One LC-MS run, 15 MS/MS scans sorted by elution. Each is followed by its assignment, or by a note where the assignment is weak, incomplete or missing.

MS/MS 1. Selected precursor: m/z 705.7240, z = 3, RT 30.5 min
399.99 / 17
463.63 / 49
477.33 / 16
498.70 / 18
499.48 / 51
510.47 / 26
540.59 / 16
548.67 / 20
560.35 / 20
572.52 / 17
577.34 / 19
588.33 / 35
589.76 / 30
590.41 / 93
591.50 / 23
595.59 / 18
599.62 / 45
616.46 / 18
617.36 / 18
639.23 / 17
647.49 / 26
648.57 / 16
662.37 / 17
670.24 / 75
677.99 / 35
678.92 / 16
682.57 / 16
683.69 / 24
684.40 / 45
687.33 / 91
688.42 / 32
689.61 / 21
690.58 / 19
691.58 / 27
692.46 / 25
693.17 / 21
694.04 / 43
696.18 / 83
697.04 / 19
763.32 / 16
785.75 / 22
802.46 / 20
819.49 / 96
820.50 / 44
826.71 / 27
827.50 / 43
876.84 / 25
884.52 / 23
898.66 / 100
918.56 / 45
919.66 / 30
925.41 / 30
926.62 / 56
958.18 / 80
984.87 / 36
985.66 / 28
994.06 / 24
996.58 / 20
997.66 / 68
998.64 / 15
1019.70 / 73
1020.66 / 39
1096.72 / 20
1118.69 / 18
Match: YRPQ[Deamidated]APIVAVTVNDSISRK (90%)
Matched intensity: 43%
Cleavages seen: 9 of 18
Identified fragments: y(5) = 590.41 | y(7) = 819.49 | y(8) = 918.56 | y(9) = 1019.70 | y(9)^2 = 510.47 | y(10) = 1118.69 | y(11)^2 = 595.59 | y(15)^2 = 785.75 | y(17)^2 = 898.66 | b(7) = 827.50 | b(8) = 926.62 | b(9) = 997.66 | b(9)^2 = 499.48 | b(10) = 1096.72 | y(7)-NH3 = 802.46 | b(11)^2 or y(17)^3 = 599.62 | y(5) M+1 = 591.50 | y(7) M+1 = 820.50 | y(8) M+1 = 919.66 | b(9) M+1 = 998.64 | y(9) M+1 = 1020.66

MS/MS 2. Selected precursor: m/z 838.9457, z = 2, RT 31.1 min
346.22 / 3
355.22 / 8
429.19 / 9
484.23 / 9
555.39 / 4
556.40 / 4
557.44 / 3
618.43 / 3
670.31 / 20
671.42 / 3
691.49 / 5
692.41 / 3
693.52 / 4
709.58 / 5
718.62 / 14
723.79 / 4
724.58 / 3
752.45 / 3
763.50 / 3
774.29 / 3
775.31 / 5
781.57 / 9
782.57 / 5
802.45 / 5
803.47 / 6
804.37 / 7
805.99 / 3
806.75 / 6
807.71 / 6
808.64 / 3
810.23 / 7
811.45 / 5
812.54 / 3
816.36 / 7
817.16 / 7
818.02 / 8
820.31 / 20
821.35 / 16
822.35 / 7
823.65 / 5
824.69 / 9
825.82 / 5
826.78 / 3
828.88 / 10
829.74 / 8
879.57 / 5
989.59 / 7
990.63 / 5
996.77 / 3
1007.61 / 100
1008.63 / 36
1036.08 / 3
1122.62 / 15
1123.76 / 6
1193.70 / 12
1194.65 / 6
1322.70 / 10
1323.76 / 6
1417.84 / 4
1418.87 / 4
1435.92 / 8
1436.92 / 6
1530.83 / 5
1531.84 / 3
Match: [Carbamidomethyl]-ALLEADPEYRTTLK (70%)
Identified fragments: y(5) = 618.43 | y(6) = 781.57 | y(8) = 1007.61 | y(9) = 1122.62 | y(10) = 1193.70 | y(11) = 1322.70 | y(12) = 1435.92 | y(12)^2 = 718.62 | b(3) = 355.22 | b(4) = 484.23 | b(5) = 555.39 | b(6) = 670.31 | y(6)-H2O = 763.50 | y(8)-H2O = 989.59 | b(6) M+1 = 671.42 | y(6) M+1 = 782.57 | y(8) M+1 = 1008.63 | y(9) M+1 = 1123.76 | y(10) M+1 = 1194.65 | y(11) M+1 = 1323.76 | y(12) M+1 = 1436.92

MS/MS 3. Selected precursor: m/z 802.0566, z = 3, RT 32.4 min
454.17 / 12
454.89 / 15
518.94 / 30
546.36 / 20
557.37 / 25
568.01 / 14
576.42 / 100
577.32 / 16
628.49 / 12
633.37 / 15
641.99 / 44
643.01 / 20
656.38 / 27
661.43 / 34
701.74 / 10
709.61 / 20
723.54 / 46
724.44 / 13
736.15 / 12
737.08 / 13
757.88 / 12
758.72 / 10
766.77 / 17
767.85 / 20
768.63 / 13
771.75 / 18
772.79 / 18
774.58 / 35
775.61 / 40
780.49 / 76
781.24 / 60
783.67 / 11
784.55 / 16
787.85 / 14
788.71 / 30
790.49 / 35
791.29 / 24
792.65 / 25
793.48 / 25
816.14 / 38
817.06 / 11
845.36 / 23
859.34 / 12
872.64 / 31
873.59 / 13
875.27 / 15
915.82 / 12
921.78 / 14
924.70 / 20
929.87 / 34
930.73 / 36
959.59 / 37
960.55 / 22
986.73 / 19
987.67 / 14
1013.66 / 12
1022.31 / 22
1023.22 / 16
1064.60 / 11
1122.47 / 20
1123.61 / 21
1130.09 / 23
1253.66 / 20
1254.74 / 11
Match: ALRSEVHNEDMYNAIDLATNK (99%)
Matched intensity: 47%
Cleavages seen: 12 of 20
Identified fragments: y(5) = 546.36 | y(6) = 661.43 | y(7) = 774.58 | y(9) = 959.59 | y(11) = 1253.66 | y(15)^2 = 875.27 | y(16)^2 = 924.70 | b(5) = 557.37 | b(6) = 656.38 | b(9)^2 = 518.94 | b(10)^2 = 576.42 | b(11)^2 = 641.99 | b(12)^2 = 723.54 | b(13)^2 = 780.49 | b(14)^2 = 816.14 | b(15)^2 = 872.64 | b(16)^2 = 929.87 | b(17)^2 = 986.73 | b(18)^2 = 1022.31 | y(9) M+1 = 960.55 | y(11) M+1 = 1254.74

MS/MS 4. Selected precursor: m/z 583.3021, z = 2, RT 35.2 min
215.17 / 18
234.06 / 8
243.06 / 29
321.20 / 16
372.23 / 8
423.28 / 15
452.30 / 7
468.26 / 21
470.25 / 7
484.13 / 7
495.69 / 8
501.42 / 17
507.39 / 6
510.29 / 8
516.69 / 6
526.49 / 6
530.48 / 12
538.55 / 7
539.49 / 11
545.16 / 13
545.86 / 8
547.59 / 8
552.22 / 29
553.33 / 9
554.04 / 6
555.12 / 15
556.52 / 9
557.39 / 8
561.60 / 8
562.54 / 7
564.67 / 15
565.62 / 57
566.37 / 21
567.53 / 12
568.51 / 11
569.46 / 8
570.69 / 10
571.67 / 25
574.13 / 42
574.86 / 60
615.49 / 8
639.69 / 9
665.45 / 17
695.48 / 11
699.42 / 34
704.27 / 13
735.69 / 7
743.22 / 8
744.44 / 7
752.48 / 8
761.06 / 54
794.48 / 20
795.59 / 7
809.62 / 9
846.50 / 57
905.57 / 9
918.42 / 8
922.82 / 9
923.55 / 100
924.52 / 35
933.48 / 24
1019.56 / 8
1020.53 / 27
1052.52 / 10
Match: LEQ[Deamidated]ELEYLK (99%)
Matched intensity: 32%
Cleavages seen: 7 of 8
Identified fragments: y(3) = 423.28 | y(4) = 552.22 | y(5) = 665.45 | y(6) = 794.48 | y(7) = 923.55 | y(8) = 1052.52 | b(2) = 243.06 | b(3) = 372.23 | b(8) = 1019.56 | a(2) = 215.17 | parent-H2O^2 = 574.13 | y(4) M+1 = 553.33 | y(6) M+1 = 795.59 | y(7) M+1 = 924.52

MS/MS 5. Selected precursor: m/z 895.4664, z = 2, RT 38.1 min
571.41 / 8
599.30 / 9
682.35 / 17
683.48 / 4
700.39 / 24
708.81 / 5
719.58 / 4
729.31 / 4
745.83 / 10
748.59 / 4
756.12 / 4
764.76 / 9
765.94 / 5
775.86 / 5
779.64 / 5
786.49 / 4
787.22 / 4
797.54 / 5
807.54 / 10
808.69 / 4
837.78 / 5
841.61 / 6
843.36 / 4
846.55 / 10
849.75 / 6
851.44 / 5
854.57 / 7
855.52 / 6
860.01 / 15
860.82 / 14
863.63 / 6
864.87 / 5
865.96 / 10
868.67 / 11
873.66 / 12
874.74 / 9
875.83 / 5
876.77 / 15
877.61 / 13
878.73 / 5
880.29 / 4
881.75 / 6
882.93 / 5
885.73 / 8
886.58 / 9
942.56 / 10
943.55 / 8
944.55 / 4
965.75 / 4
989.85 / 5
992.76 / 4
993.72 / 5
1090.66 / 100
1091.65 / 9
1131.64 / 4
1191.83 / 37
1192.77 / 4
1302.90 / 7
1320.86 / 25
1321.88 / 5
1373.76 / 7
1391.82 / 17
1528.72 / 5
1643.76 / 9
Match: GIEVAETPSVM[Oxidation]GETLIK (99%)
Matched intensity: 53%
Cleavages seen: 8 of 16
Identified fragments: y(7) = 807.54 | y(9) = 993.72 | y(10) = 1090.66 | y(11) = 1191.83 | y(12) = 1320.86 | y(13) = 1391.82 | y(14)^2 = 745.83 | b(6) = 599.30 | b(7) = 700.39 | b(8) = 797.54 | b(16) = 1643.76 | y(12)-H2O = 1302.90 | y(13)-H2O = 1373.76 | b(7)-H2O = 682.35 | a(6) = 571.41 | parent-H2O^2 = 886.58 | b(7)-H2O M+1 = 683.48 | y(7) M+1 = 808.69 | y(10) M+1 = 1091.65 | y(11) M+1 = 1192.77 | y(12) M+1 = 1321.88

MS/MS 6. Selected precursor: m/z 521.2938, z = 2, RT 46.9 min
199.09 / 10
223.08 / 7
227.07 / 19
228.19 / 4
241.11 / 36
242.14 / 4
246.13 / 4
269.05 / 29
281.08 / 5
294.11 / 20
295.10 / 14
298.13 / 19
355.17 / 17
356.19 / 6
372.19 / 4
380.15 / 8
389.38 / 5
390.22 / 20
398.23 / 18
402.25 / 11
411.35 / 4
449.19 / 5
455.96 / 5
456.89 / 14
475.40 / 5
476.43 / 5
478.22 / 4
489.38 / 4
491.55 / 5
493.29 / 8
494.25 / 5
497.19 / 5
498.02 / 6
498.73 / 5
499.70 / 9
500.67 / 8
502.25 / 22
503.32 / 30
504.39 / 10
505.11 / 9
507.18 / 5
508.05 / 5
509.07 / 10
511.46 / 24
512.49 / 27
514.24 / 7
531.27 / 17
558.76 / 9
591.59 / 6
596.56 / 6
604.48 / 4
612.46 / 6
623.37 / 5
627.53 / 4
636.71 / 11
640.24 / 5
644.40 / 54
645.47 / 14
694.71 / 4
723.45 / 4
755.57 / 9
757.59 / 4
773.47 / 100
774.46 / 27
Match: [Delta:H(2)C(2)]-ELELEGVVK (80%)
Identified fragments: y(2) = 246.13 | y(4) = 402.25 | y(5) = 531.27 | y(6) = 644.40 | y(7) = 773.47 | b(2) = 269.05 | b(3) = 398.23 | b(5) = 640.24 | b(3)-H2O = 380.15 | b(4)-H2O = 493.29 | a(2) = 241.11 | parent-H2O^2 = 512.49 | y(6) M+1 = 645.47 | y(7) M+1 = 774.46

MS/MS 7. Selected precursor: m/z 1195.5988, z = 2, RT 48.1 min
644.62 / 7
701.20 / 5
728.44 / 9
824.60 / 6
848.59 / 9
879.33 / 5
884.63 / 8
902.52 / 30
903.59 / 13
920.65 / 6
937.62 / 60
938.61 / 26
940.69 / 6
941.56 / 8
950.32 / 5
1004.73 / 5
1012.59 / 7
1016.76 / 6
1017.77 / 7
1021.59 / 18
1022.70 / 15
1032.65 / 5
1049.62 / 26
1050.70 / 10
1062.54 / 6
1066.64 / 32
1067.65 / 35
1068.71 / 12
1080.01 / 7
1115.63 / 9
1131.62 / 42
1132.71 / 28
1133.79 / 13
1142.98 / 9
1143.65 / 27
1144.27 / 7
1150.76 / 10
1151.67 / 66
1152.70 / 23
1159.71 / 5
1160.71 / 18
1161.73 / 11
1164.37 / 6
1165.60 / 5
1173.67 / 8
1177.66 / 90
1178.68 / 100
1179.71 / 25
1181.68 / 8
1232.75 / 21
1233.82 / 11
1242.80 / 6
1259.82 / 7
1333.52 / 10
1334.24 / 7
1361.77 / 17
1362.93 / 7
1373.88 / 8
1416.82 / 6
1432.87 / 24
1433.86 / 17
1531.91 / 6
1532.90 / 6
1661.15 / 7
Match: TLNAC[Carbamidomethyl]GIEVAETPSVM[Carbamidomethyl]GETLIK (30%) / TLNAC[Carbamidomethyl]GIEVAETPSVMGE[Carbamidomethyl]TLIK (5%)
The fragments leave the site open.
Identified fragments (top candidate): y(7) = 848.59 | y(10) = 1131.62 | y(11) = 1232.75 | y(12) = 1361.77 | y(13) = 1432.87 | y(14) = 1531.91 | b(12) = 1259.82 | b(9)-H2O = 940.69 | b(9)-NH3 = 941.56 | b(10)-NH3 = 1012.59 | b(12)-NH3 = 1242.80 | y(10) M+1 = 1132.71 | y(11) M+1 = 1233.82 | y(12) M+1 = 1362.93 | y(13) M+1 = 1433.86 | y(14) M+1 = 1532.90

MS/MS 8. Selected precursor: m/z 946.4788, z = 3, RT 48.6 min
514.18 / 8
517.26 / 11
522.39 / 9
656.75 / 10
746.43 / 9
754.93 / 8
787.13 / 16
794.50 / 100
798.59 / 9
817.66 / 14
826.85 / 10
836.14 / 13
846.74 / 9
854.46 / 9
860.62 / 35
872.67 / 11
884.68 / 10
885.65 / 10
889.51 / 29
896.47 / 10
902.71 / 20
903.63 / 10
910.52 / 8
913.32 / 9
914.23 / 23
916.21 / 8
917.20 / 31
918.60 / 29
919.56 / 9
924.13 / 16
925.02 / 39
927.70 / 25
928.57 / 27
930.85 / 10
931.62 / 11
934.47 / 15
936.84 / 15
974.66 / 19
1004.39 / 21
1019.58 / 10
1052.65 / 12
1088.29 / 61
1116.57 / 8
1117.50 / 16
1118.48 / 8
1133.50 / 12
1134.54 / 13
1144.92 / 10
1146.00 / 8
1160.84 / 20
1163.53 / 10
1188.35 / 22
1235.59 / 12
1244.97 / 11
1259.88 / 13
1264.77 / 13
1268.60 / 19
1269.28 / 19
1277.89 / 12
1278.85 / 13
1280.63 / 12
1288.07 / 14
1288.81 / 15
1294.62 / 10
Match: M[Oxidation]NSLSLPHRYPFLFIDGVTDSEPGK via the M+1 peak (90%)
Matched intensity: 37%
Cleavages seen: 12 of 24
Identified fragments: y(5) = 517.26 | y(9) = 889.51 | y(10) = 1004.39 | y(11) = 1117.50 | y(12) = 1264.77 | y(19)^2 = 1088.29 | y(20)^2 = 1144.92 | y(21)^2 = 1188.35 | y(22)^2 = 1244.97 | y(23)^2 = 1288.07 | b(8) = 896.47 | b(13)^2 = 787.13 | b(14)^2 = 860.62 | b(15)^2 = 917.20 | b(16)^2 = 974.66 | b(20)^2 = 1160.84 | b(22)^2 = 1268.60 | b(11)-H2O = 1294.62 | b(18)^2 or b(9) = 1052.65 | y(11) M+1 = 1118.48

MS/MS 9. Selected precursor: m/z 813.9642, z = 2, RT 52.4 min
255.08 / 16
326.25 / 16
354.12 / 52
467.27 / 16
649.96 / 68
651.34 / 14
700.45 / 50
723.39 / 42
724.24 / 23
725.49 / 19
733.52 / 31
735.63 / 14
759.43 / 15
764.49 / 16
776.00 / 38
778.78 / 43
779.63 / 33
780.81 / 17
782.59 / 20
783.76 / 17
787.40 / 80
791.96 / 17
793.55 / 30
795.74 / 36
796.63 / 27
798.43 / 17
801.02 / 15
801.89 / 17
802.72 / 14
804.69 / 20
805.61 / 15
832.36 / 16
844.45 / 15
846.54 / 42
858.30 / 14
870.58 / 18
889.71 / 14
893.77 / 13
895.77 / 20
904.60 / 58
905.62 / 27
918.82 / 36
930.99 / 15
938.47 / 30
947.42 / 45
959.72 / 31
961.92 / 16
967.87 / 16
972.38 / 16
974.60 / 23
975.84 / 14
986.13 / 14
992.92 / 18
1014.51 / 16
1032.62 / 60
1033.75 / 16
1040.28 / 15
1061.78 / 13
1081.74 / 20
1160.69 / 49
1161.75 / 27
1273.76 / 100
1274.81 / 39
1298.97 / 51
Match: [Delta:H(2)C(2)]-NGGVLQQPLYALTVK (35%)
Identified fragments: y(8) = 904.60 | y(9) = 1032.62 | y(10) = 1160.69 | y(11) = 1273.76 | b(3) = 255.08 | b(4) = 354.12 | b(5) = 467.27 | b(7) = 723.39 | a(4) = 326.25 | b(7) M+1 = 724.24 | y(8) M+1 = 905.62 | y(9) M+1 = 1033.75 | y(10) M+1 = 1161.75 | y(11) M+1 = 1274.81

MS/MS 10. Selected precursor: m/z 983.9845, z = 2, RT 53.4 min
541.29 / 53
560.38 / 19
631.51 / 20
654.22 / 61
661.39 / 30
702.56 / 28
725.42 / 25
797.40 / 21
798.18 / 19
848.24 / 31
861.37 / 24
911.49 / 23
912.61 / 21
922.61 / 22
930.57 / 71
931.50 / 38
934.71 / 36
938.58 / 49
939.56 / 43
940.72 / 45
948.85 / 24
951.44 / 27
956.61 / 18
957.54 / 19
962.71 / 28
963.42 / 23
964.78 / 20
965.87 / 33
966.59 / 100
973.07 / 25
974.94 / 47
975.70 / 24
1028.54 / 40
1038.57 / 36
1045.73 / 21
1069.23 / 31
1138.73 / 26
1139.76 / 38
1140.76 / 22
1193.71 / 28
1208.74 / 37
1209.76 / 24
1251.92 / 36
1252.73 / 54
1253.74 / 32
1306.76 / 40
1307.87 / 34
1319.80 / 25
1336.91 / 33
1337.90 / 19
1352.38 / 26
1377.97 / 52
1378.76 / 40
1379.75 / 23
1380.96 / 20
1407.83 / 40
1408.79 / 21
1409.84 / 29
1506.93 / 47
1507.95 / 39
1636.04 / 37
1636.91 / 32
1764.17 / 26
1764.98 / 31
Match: [Delta:H(2)C(2)]-VFTWAQYDRIAEEQGK (55%)
Identified fragments: y(6) = 661.39 | y(8) = 930.57 | y(9) = 1045.73 | y(10) = 1208.74 | y(11) = 1336.91 | y(12) = 1407.83 | y(13)^2 = 797.40 | y(14)^2 = 848.24 | b(4) = 560.38 | b(5) = 631.51 | b(7) = 922.61 | b(9) = 1193.71 | b(10) = 1306.76 | b(10)^2 = 654.22 | b(11) = 1377.97 | b(12) = 1506.93 | b(13) = 1636.04 | b(14) = 1764.17 | y(11)-NH3 = 1319.80 | parent-H2O^2 = 974.94 | y(8) M+1 = 931.50 | y(10) M+1 = 1209.76 | b(10) M+1 = 1307.87 | y(11) M+1 = 1337.90 | y(12) M+1 = 1408.79 | b(12) M+1 = 1507.95 | b(13) M+1 = 1636.91 | b(14) M+1 = 1764.98

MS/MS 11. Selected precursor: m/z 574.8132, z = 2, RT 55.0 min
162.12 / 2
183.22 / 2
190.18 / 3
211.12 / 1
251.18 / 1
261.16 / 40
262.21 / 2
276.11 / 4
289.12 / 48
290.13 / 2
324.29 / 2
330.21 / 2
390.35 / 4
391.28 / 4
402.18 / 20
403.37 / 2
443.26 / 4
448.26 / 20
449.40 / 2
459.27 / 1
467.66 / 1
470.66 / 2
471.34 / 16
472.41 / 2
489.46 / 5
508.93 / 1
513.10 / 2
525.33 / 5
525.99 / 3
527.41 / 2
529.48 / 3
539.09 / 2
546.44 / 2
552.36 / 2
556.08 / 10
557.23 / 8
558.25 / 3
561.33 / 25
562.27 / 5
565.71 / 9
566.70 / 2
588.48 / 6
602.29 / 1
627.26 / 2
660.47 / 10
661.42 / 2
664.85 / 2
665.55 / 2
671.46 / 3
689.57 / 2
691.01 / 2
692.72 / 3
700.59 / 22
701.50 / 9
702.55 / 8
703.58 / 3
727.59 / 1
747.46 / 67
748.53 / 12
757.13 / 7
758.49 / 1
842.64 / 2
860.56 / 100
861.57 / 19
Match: [Delta:H(2)C(2)]-VYISVLGDEK (60%)
Identified fragments: y(2) = 276.11 | y(3) = 391.28 | y(4) = 448.26 | y(5) = 561.33 | y(6) = 660.47 | y(7) = 747.46 | y(8) = 860.56 | b(2) = 289.12 | b(3) = 402.18 | b(4) = 489.46 | b(5) = 588.48 | b(6) = 701.50 | y(8)-H2O = 842.64 | b(4)-H2O = 471.34 | a(2) = 261.16 | parent-H2O^2 = 565.71 | b(3) M+1 = 403.37 | y(4) M+1 = 449.40 | b(4)-H2O M+1 = 472.41 | y(5) M+1 = 562.27 | y(6) M+1 = 661.42 | y(7) M+1 = 748.53 | y(8) M+1 = 861.57

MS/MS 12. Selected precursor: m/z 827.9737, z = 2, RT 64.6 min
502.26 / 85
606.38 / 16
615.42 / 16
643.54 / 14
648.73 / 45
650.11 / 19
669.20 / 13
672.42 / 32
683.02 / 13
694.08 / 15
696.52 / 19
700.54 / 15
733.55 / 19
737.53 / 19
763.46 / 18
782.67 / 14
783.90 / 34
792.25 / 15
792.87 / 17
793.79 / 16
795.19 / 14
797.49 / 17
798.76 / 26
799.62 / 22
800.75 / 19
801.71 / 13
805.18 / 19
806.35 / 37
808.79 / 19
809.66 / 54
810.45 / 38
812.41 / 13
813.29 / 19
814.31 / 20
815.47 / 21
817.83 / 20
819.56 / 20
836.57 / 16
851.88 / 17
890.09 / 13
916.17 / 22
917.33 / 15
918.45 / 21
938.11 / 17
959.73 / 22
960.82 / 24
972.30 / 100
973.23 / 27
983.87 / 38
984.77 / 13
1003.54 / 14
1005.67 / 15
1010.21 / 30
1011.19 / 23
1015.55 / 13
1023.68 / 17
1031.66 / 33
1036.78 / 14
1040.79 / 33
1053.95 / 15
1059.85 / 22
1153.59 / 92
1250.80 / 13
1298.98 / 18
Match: [Delta:H(2)C(2)]-LGIQSVIVFGIPEEK (90%)
Matched intensity: 29%
Cleavages seen: 7 of 14
Identified fragments: y(4) = 502.26 | y(5) = 615.42 | y(6) = 672.42 | y(8) = 918.45 | y(9) = 1031.66 | b(7) = 737.53 | b(8) = 836.57 | b(9) = 983.87 | b(10) = 1040.79 | b(11) = 1153.59 | b(12) = 1250.80 | b(6)-H2O = 606.38 | b(10)-NH3 = 1023.68 | b(9) M+1 = 984.77

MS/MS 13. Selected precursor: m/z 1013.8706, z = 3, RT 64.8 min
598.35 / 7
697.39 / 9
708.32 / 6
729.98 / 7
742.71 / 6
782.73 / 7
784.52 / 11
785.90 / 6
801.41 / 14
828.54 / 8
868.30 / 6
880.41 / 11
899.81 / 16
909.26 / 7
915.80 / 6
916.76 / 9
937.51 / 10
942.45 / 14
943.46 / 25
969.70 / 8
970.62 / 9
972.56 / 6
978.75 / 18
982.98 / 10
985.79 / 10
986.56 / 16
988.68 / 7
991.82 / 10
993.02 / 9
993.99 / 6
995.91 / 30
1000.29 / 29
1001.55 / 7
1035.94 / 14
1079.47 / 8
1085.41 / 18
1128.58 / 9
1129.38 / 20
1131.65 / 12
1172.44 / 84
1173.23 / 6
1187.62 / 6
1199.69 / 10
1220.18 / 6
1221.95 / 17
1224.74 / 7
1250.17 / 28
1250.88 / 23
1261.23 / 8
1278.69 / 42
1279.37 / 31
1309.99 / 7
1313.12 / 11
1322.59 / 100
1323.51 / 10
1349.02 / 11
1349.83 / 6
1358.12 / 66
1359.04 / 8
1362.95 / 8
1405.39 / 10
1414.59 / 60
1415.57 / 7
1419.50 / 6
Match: [Delta:H(2)C(2)]-SVIASGGVSSVADLEALARNEADGVSGAIIGK (35%)
Identified fragments: y(9) = 801.41 | y(16)^2 = 785.90 | y(20)^2 = 1000.29 | y(21)^2 = 1035.94 | y(22)^2 = 1085.41 | y(24)^2 = 1172.44 | y(25)^2 = 1221.95 | y(26)^2 = 1250.17 | y(27)^2 = 1278.69 | y(28)^2 = 1322.59 | y(29)^2 = 1358.12 | y(30)^2 = 1414.59 | y(30)^3 = 943.46 | b(7) = 598.35 | b(8) = 697.39 | y(30)-H2O^2 = 1405.39 | b(27)-H2O^2 = 1261.23 | b(9) or y(9)-NH3 = 784.52 | y(19)^2 or a(11) = 942.45 | y(23)^2 or a(13) = 1128.58

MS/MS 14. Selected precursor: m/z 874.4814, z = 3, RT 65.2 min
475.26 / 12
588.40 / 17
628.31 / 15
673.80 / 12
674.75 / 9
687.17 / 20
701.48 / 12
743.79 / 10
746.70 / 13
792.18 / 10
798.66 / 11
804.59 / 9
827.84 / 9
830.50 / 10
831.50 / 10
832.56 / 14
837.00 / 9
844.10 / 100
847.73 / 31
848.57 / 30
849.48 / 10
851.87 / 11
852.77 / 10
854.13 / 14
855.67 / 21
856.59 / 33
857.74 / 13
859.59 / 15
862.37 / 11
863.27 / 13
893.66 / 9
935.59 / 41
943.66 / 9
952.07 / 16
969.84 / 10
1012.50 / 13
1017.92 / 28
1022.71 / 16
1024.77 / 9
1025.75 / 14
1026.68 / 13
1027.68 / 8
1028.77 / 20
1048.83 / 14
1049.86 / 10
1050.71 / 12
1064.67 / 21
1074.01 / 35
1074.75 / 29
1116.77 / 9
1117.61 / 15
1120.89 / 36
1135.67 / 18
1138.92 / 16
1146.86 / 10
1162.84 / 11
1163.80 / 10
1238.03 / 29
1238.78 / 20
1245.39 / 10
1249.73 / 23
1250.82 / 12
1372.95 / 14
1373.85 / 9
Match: PGASPIGSGQGILNPLNLSFIIEQAK (99%)
Matched intensity: 40%
Cleavages seen: 10 of 25
Identified fragments: y(4) = 475.26 | y(5) = 588.40 | y(6) = 701.48 | y(7) = 848.57 | y(8) = 935.59 | y(10) = 1162.84 | y(12) = 1372.95 | y(12)^2 = 687.17 | y(15)^2 = 856.59 | b(13) = 1135.67 | b(14) = 1249.73 | b(18)^2 = 844.10 | b(22)^2 = 1074.01 | b(23)^2 = 1138.92 | y(7)-H2O = 830.50 | b(20)-H2O^2 = 952.07 | y(7) M+1 = 849.48 | b(14) M+1 = 1250.82 | y(12) M+1 = 1373.85

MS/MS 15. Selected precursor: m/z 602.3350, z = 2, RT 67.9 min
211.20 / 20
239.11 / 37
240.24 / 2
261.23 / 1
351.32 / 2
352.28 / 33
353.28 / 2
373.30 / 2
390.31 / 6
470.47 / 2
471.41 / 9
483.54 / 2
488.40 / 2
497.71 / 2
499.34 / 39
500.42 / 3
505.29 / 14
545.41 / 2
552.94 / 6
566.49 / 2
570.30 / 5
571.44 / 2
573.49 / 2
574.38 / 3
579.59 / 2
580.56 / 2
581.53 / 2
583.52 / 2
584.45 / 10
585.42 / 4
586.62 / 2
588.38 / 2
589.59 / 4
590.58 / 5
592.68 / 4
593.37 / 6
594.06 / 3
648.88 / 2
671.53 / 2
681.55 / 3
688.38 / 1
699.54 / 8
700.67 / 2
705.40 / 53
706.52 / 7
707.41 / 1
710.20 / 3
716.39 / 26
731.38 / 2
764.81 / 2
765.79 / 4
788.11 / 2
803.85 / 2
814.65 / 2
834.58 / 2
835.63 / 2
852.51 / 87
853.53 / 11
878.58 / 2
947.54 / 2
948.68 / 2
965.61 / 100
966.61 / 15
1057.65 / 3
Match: [Delta:H(2)C(2)]-VLLFVTDNEK (70%)
Identified fragments: y(3) = 390.31 | y(4) = 505.29 | y(6) = 705.40 | y(7) = 852.51 | y(8) = 965.61 | y(8)^2 = 483.54 | b(2) = 239.11 | b(3) = 352.28 | b(4) = 499.34 | b(6) = 699.54 | b(7) = 814.65 | b(9) = 1057.65 | y(5)-H2O = 588.38 | y(7)-H2O = 834.58 | y(8)-H2O = 947.54 | b(5)-H2O = 580.56 | b(6)-H2O = 681.55 | a(2) = 211.20 | a(4) = 471.41 | parent-H2O^2 = 593.37 | b(4) M+1 = 500.42 | b(6) M+1 = 700.67 | y(6) M+1 = 706.52 | y(7) M+1 = 853.53 | y(8) M+1 = 966.61

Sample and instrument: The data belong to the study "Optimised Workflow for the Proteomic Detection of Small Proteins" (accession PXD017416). Sampled organism(s): Bacillus subtilis subsp. subtilis str. 168. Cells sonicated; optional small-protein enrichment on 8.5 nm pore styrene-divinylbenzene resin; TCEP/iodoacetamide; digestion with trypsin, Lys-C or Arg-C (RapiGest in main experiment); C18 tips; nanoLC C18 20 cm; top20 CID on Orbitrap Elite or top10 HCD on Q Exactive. Sample conditions: strain: 168 trp+; material: cells (intracellular proteins); extract: Lys-C digest; method: LTQ Orbitrap Elite, CID. The protease here was trypsin. Method used for fragmentation: CID. Fragments were measured at unit resolution, so match them within 0.5 m/z.